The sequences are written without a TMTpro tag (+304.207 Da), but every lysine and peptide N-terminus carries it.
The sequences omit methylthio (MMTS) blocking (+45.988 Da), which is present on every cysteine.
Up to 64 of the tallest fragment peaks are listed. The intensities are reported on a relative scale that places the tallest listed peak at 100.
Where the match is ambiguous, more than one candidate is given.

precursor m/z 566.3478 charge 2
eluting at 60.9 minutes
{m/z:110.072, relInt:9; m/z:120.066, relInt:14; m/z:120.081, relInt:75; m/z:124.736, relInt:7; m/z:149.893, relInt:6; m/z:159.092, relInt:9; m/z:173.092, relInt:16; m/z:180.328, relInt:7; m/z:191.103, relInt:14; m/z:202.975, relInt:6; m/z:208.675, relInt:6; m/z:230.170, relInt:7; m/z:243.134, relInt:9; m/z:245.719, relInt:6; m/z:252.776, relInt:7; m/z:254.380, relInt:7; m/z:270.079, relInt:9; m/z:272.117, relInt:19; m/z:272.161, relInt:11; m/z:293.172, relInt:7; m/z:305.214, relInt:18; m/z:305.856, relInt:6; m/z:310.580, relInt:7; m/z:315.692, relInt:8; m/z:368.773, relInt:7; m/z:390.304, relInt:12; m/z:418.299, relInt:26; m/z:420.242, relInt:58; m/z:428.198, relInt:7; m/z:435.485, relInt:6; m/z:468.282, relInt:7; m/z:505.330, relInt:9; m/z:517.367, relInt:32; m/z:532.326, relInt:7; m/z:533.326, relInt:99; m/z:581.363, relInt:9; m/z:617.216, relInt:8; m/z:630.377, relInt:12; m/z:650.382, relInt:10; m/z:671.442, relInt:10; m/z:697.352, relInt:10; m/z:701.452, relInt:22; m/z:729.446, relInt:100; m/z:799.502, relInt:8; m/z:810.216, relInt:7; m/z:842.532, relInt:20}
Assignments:
120.066 y1
173.092 y2-H2O
191.103 y2
272.161 y3-H2O
305.214 intact tag
420.242 b1
505.330 a2
533.326 b2
581.363 y6-H2O
630.377 b3
701.452 a4
729.446 b4
842.532 b5
Call: DIPVLVAT (confidence 99%)
Elemental formula: C46[13C]7H91N9[15N]2O15; Theoretical neutral mass: 1130.6872 Da; Error: -5.4 ppm; Matched intensity: 52%; Cleavages seen: 7 of 7; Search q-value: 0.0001; Protein match: ATP-dependent RNA helicase DDX42 (DDX42, Q86XP3); Protein's organism: Homo sapiens; Precursor neutral mass: 1130.681 Da

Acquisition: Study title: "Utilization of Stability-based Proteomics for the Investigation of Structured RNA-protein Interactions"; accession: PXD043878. Organism of origin: Homo sapiens. Conditions of this sample: strain: LNCaP; material: nuclear lysate. Digested with trypsin. The spectra come from Orbitrap Exploris 480, and fragmentation was by HCD.